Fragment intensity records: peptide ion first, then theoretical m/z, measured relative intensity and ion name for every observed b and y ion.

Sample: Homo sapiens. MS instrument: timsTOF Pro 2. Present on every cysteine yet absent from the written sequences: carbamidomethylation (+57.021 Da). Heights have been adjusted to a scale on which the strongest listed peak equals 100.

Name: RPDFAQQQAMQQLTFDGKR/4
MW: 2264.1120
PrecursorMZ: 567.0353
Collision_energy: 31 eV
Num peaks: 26
358.180 20 b6^2
360.235 28 y3
369.188 73 b3
418.735 30 y7^2
475.262 30 y4
486.238 81 b8^2
516.257 59 b4
546.793 39 y9^2
587.277 42 b10^2
587.294 100 b5
612.314 68 y10^2
622.331 26 y5
647.832 26 y11^2
711.862 12 y12^2
715.336 24 b12^2
715.352 66 b6
723.378 72 y6
775.891 31 y13^2
836.462 28 y7
839.920 25 y14^2
843.411 25 b7
875.439 13 y15^2
964.521 10 y8
971.469 24 b8
1092.580 19 y9
1223.620 6 y10

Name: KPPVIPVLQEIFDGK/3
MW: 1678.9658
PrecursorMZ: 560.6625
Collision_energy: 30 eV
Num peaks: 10
466.230 43 y4
535.360 100 b5
551.337 73 b10^2
579.314 74 y5
708.356 68 y6
731.481 51 b7
836.415 13 y7
844.565 30 b8
949.499 49 y8
1145.620 63 y10

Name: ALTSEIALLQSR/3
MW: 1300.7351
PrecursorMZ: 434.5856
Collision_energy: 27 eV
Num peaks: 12
286.176 41 b3
390.210 48 y3
465.274 34 y8^2
502.251 75 b5
503.294 45 y4
615.335 49 b6
616.378 86 y5
686.372 18 b7
687.415 100 y6
800.499 44 y7
912.540 13 b9
929.541 7 y8

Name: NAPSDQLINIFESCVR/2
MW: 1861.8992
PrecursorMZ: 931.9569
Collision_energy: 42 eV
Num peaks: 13
370.172 69 b4
434.218 59 y3
521.250 44 y4
613.258 12 b6
650.293 44 y5
726.342 40 b7
797.361 47 y6
839.426 100 b8
1024.488 56 y8
1137.572 26 y9
1213.621 41 b11
1250.656 50 y10
1493.742 55 y12

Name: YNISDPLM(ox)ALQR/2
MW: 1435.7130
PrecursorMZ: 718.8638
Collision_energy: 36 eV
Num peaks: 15
278.114 74 b2
391.198 72 b3
416.262 5 y3
478.230 11 b4
487.299 58 y4
593.257 68 b5
634.334 100 y5
747.418 66 y6
844.471 77 y7
959.498 94 y8
1021.466 32 b9
1046.530 39 y9
1134.550 43 b10
1159.614 37 y10
1273.657 47 y11

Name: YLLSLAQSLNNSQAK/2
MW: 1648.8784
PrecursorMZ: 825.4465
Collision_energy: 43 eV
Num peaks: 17
277.155 100 b2
390.239 62 b3
433.241 95 y4
477.271 59 b4
547.283 22 y5
590.355 36 b5
661.326 72 y6
661.392 30 b6
774.410 26 y7
789.451 44 b7
861.442 49 y8
989.501 66 y9
989.567 24 b9
1060.538 38 y10
1173.622 19 y11
1260.654 29 y12
1373.738 23 y13

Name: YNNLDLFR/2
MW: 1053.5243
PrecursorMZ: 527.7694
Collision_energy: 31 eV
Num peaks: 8
278.114 30 b2
322.187 26 y2
392.156 16 b3
435.271 67 y3
550.298 56 y4
663.382 41 y5
777.425 100 y6
891.468 18 y7

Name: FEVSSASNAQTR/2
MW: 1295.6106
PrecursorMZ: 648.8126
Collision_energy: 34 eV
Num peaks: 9
277.118 100 b2
376.187 73 b3
463.219 84 b4
589.305 58 y5
676.337 53 y6
747.374 80 y7
834.406 58 y8
921.438 76 y9
1020.507 76 y10

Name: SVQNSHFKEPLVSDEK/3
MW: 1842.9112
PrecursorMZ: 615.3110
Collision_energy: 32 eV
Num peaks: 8
315.166 54 b3
391.182 91 y3
478.214 37 y4
529.257 60 b9^2
690.367 16 y6
787.420 50 y7
829.413 100 y14^2
916.462 34 y8

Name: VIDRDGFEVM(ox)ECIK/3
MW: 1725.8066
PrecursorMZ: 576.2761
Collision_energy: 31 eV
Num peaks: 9
420.228 29 y3
466.727 100 b8^2
549.270 49 y4
656.336 37 b6
696.305 51 y5
757.834 70 y12^2
795.374 40 y6
803.405 51 b7
932.447 53 b8

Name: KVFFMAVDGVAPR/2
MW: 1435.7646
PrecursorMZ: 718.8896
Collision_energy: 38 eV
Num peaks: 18
228.171 37 b2
343.209 49 y3
375.239 47 b3
442.277 36 y4
499.299 42 y5
522.307 54 b4
614.326 49 y6
653.348 16 b5
713.394 50 y7
724.385 62 b6
784.431 100 y8
823.453 54 b7
915.472 84 y9
938.480 9 b8
995.502 54 b9
1062.540 32 y10
1209.609 16 y11
1308.677 28 y12

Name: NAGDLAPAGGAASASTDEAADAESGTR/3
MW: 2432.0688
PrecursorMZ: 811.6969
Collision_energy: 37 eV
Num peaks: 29
333.188 25 y3
358.136 56 b4
403.686 42 y8^2
420.220 43 y4
471.220 42 b5
542.257 100 b6
549.263 38 y5
561.239 31 y11^2
620.300 16 y6
639.310 24 b7
710.347 34 b8
735.327 55 y7
767.368 29 b9
805.350 33 y17^2
806.364 61 y8
824.390 16 b10
877.401 31 y9
895.427 40 b11
946.417 44 y21^2
966.464 22 b12
981.935 27 y22^2
1006.444 11 y10
1053.496 28 b13
1121.471 3 y11
1124.533 20 b14
1222.518 15 y12
1309.550 13 y13
1312.613 31 b16
1467.619 22 y15